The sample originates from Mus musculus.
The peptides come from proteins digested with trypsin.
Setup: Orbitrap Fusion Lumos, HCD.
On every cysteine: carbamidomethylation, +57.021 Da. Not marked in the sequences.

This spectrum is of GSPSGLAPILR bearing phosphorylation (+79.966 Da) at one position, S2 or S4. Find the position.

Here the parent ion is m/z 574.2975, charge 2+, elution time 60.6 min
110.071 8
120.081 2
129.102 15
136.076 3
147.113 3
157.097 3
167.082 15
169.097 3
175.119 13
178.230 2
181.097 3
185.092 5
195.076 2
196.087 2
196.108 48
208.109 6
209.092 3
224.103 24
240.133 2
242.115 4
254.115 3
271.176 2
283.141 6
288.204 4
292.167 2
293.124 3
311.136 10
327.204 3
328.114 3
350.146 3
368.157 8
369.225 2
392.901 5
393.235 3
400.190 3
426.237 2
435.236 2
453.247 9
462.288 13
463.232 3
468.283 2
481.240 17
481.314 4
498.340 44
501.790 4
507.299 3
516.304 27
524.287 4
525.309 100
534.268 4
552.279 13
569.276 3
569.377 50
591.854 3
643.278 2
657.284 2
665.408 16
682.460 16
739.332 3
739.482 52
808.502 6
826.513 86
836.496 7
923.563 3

Result: site S2, GS(ph)PSGLAPILR. When tested against y9^2 at 462.288, y8 at 826.513 and y9 at 923.563, the placement at S2 holds and the placement at S4 does not.

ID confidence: near certain
Identified fragments: 157.097 internal PS-28 | 167.082 internal PS-18 | 169.097 internal AP | 175.119 y1 | 185.092 internal PS | 224.103 b3-98 | 242.115 internal PSG | 271.176 y2-17 | 288.204 y2 | 311.136 b4-98 | 368.157 b5-98 | 426.237 internal PSGLA | 462.288 y9^2 | 481.240 b6-98 | 481.314 y4-17 | 498.340 y4 | 525.309 precursor-98^2 | 552.279 b7-98 | 569.377 y5 | 682.460 y6 | 739.482 y7 | 808.502 y8-18 | 826.513 y8 | 923.563 y9